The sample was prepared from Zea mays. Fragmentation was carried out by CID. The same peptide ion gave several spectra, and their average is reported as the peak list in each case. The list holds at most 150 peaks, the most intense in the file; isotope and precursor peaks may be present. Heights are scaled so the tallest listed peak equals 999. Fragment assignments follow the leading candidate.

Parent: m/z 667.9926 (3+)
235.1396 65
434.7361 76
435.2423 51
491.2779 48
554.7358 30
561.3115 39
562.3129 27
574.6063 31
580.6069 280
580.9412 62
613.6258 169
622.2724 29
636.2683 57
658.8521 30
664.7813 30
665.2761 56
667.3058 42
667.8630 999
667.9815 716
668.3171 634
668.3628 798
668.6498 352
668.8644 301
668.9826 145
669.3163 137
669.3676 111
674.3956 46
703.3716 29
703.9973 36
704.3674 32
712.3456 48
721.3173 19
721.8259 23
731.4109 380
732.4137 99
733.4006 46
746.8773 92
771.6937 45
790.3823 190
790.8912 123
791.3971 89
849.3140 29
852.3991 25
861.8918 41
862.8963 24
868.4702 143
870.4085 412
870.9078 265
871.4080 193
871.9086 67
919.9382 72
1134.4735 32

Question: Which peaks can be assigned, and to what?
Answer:
235.14: a2
434.74: y8(2+)
435.24: y8(2+) M+1
491.28: y9(2+)
561.31: y5
562.31: y5 M+1
580.61: y16(3+)
580.94: y16(3+) M+1
613.63: y17(3+)
636.27: b11(2+)
664.78: b12(2+)
667.98: precursor(3+)
668.32: precursor(3+) M+1
668.65: precursor(3+) M+2
668.98: precursor(3+) M+3
674.40: y6
703.37: y13(2+)
721.32: b13(2+)
721.83: b13(2+) M+1
731.41: y7
732.41: y7 M+1
746.88: y14(2+)
790.38: y15(2+)
790.89: y15(2+) M+1
791.40: y15(2+) M+2
849.31: b7
861.89: y16-NH3(2+)
868.47: y8
870.41: y16(2+)
870.91: y16(2+) M+1
871.41: y16(2+) M+2
871.91: y16(2+) M+3
919.94: y17(2+)
1134.47: b10

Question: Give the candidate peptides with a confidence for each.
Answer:
* YVC[Carbamidomethyl]SSHDATIHGLAAMLR (99%)